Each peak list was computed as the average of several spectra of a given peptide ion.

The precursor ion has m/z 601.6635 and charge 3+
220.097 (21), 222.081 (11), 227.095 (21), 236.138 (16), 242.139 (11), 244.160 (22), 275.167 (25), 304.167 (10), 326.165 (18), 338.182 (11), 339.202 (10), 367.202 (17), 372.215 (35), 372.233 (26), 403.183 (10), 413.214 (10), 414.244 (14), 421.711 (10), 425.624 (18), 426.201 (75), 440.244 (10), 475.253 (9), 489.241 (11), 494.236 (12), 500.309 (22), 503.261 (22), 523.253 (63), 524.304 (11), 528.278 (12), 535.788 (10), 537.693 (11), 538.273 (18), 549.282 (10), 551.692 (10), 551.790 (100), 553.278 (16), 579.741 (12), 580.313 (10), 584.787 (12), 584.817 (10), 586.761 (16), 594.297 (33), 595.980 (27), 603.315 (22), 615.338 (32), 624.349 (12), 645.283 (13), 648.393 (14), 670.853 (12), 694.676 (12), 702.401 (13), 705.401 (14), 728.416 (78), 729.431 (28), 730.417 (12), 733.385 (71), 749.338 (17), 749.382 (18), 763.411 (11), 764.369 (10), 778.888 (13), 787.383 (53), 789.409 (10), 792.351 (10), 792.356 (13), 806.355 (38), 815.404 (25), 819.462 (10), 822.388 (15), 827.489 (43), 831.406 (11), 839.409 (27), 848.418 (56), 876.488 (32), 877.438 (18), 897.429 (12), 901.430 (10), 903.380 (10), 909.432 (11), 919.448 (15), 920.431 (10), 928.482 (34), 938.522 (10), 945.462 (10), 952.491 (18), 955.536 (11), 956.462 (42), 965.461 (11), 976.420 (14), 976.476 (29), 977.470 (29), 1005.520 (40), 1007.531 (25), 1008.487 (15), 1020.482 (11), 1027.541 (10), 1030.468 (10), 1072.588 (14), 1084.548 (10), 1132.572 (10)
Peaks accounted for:
mz,ion
275.167,y2
372.215,y3
500.309,y4
615.338,y5
728.416,y6
827.489,y7
414.244,y7^2+
955.536,y8
535.788,y9^2+
426.201,b4
523.253,b5
733.385,b7
367.202,b7^2+
848.418,b8
976.476,b9
538.273,b10^2+
242.139,y4-17^2+
938.522,y8-17
815.404,y15-17^2+
831.406,b8-17
705.401,a7
595.980,parent-17^3+
326.165,internal PLD
729.431,y6 isotope
977.470,b9 isotope
Top hit: RPGDPPLDQVLDKPQK
Probability correct: 99%
Alternatives: -
Mods: none; Elemental formula: C79H131N23O25; Calculated mass: 1801.9686 Da; Explained intensity: 38%; Bond coverage: 10 of 15; Residues whose order the peaks leave open: R1-D4, P6-L7, Q15-K16

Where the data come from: The biological material was derived from Zea mays. Method used for fragmentation: CID.